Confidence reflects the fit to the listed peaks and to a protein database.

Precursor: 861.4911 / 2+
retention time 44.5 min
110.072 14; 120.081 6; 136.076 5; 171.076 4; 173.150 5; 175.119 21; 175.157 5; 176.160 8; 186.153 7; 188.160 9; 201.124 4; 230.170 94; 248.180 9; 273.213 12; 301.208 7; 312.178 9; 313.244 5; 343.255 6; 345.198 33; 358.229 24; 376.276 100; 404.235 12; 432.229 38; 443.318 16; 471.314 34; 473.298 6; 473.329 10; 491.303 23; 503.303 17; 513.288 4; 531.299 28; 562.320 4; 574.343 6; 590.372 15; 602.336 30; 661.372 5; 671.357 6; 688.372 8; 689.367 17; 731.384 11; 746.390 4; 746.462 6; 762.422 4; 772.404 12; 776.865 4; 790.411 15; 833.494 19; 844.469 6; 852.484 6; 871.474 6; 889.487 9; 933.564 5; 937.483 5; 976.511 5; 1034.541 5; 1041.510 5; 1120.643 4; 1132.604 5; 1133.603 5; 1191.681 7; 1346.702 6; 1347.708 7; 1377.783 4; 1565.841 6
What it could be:
1) [+229.1629]-DSVASTVSGVVDK[+229.1629] (firm)
Modified residues: a TMT 6/10/11-plex tag on the N-terminus and a TMT 6/10/11-plex tag on K13 | Molecular formula: C68[13C]8H130N16[15N]2O26 | Theoretical neutral mass: 1720.9613 Da | Backbone bonds with an ion: 11 of 12 | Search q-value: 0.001 | Protein match: Perilipin-2 (Plin2, P43883) | Residues: 128-140 | Organism: Mus musculus | Precursor neutral mass: 1720.968 Da
Annotation:
ion	m/z
y1	376.28
y2	491.30
y3	590.37
y5	746.46
y6	833.49
y9	1120.64
y10	1191.68
y12	1377.78
b1	345.20
b2	432.23
b3	531.30
b4	602.34
b5	689.37
b6	790.41
b7	889.49
b8	976.51
b10	1132.60
b12	1346.70
b3-H2O	513.29
b5-H2O	671.36
b6-H2O	772.40
b7-H2O	871.47
a2	404.24
a3	503.30
a4	574.34
a5	661.37
a6	762.42
prec-H2O^2	852.48
int TV	201.12
cleaved tag	230.17
b10+i	1133.60
b12+i	1347.71

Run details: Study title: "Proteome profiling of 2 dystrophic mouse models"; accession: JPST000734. Sampled organism(s): Mus musculus. Enzymatic digestion was performed using trypsin. Peptides were fragmented with HCD and the spectra were recorded on Q Exactive.